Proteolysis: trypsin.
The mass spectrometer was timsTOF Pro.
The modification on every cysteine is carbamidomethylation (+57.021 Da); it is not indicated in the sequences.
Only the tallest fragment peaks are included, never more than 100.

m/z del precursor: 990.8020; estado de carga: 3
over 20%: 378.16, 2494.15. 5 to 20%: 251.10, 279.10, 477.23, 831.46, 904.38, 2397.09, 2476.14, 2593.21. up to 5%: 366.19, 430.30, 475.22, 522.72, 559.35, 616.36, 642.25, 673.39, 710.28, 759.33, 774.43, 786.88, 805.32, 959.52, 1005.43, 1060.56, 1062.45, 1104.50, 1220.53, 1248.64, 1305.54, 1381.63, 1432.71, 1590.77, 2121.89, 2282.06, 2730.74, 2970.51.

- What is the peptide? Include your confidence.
  DYVVPPGTECYVTGWGETQGTGGEGLLK (0.99)

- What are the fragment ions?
  y24	2494.15
b3	378.16
y24-18	2476.14
y9	831.46
b4	477.23
y25	2593.21
y23	2397.09
b2	279.10
a2	251.10
y8	774.43
y10	959.52
y11	1060.56
y14	1432.71
y7	673.39
y16	1590.77
y6	616.36
internal-PPGTEC	642.25
y4	430.30
y5	559.35
y16-18(2+)	786.88